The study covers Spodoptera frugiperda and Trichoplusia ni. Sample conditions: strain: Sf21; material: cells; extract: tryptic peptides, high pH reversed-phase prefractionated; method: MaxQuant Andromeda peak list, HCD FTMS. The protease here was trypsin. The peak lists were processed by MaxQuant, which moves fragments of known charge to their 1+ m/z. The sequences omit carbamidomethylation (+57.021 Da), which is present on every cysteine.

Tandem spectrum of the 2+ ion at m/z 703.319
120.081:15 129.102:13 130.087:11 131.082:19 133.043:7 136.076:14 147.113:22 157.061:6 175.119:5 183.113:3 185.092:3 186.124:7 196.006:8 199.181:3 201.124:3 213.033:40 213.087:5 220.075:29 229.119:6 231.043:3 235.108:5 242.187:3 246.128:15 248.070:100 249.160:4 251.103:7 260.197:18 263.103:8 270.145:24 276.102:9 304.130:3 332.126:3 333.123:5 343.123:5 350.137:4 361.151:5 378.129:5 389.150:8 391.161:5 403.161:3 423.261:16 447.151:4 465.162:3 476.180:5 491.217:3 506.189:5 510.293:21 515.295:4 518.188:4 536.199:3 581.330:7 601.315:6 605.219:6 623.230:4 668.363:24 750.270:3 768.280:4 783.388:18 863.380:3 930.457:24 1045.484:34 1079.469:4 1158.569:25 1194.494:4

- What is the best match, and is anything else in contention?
    SCLDFDSASYLK (99%)

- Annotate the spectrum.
  imm. F	120.08
y1-H2O	129.10
y1-NH3	130.09
imm. C(cam)	133.04
imm. Y	136.08
y1	147.11
int. LD-CO	201.12
a2	220.08
int. LD	229.12
int. DF-CO	235.11
y2-H2O	242.19
b2	248.07
int. SY	251.10
y2	260.20
int. DF	263.10
int. FDS-H2O	332.13
int. FDS	350.14
b3	361.15
int. DFD	378.13
int. CLD	389.15
y3	423.26
int. DFDS	465.16
b4	476.18
int. LDFD	491.22
y4	510.29
y5	581.33
y6	668.36
y7	783.39
y8	930.46
y9	1045.48
y10	1158.57

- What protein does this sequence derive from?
  Eukaryotic translation initiation factor 4E-binding protein Mextli isoform X2 (LOC118273742, A0A9R0DB39, Spodoptera frugiperda), residues 481 to 492.

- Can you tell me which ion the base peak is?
  m/z 248.070 is due to b2, that is, the first 2 residues (SC), charge 1+.